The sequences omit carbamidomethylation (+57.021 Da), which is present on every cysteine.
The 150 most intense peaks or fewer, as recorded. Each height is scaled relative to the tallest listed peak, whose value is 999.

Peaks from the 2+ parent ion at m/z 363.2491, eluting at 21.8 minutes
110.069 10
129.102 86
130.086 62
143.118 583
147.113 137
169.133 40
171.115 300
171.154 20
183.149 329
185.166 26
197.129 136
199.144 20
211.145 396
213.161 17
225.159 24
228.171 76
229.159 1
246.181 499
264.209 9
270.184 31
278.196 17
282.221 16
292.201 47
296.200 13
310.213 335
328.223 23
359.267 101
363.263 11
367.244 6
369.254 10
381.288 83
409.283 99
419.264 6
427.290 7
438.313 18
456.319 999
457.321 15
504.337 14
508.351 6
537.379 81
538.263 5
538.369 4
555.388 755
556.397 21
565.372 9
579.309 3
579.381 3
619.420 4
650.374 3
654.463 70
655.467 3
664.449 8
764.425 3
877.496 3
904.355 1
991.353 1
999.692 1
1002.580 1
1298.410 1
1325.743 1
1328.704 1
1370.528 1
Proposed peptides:
1) AVVPIVK, probability 99%
Mods: none; Bonds covered: 6 of 6; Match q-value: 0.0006; From protein: Polymeric immunoglobulin receptor (PIGR, G1T763); Residues: 596-602; Species: Oryctolagus cuniculus; Order not shown by the fragments: none
Peak identities: 129.10: y(1)-H2O; 130.09: y(1)-NH3; 143.12: a(2); 147.11: y(1); 169.13: internal-VP-CO; 171.12: b(2); 183.15: internal-PI-CO; 185.17: internal-IV-CO; 197.13: internal-VP; 199.14: internal-VV; 211.15: internal-PI; 213.16: internal-IV; 228.17: y(2)-H2O; 229.16: y(2)-NH3; 246.18: y(2); 270.18: b(3); 278.20: y(5)²⁺; 296.20: internal-VVP; 310.21: internal-VPI; 359.27: y(3); 409.28: internal-VVPI; 456.32: y(4); 457.32: y(4) M+1; 538.37: y(5)-NH3; 555.39: y(5); 579.38: b(6); 654.46: y(6); 655.47: y(6) M+1

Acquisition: Organism of origin: Oryctolagus cuniculus. The proteins were cleaved with trypsin. The data come from TripleTOF 5600.